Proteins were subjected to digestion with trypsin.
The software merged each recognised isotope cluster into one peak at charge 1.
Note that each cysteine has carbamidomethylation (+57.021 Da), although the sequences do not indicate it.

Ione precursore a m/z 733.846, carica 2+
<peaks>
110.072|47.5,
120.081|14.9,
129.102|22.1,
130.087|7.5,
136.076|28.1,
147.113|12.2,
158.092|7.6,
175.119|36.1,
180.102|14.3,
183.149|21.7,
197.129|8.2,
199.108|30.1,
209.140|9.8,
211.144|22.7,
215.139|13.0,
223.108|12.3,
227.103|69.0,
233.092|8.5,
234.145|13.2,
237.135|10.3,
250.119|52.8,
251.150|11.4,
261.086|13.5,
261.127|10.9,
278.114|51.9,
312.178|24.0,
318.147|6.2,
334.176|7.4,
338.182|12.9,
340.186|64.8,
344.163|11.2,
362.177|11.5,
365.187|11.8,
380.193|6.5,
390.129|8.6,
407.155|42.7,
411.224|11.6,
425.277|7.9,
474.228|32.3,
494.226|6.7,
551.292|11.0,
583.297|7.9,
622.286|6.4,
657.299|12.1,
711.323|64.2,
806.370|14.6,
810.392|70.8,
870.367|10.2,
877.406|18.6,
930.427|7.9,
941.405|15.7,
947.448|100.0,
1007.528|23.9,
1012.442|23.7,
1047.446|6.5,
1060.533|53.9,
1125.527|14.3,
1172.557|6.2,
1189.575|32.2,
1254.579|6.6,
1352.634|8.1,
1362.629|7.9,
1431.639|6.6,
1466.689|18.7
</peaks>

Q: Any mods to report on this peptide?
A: No, nothing to report.

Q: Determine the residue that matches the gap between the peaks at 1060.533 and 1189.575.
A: For a gap of 129.042, the match is glutamate (E), with residue mass 129.043.

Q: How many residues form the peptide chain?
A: Peptide length = 12 residues.

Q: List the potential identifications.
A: NYELHVCTFGAR (prob. 99%)

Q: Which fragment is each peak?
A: y1 = 175.119; y5 = 551.292; y6 = 711.323; y7 = 810.392; y8 = 947.448; y8^2 = 474.228; y9 = 1060.533; y10 = 1189.575; y11 = 1352.634; b2 = 278.114; b3 = 407.155; b5 = 657.299; y1-NH3 = 158.092; y8-NH3 = 930.427; y10-NH3 = 1172.557; b2-NH3 = 261.086; b3-NH3 = 390.129; a2 = 250.119; prec = 1466.689; int(HV-CO) = 209.140; int(HV) = 237.135; int(LH) = 251.150; int(ELH) = 380.193; immonium H = 110.072; immonium F = 120.081; immonium Y = 136.076

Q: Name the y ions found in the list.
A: y1, y5, y6, y7, y8, y9, y10 and y11.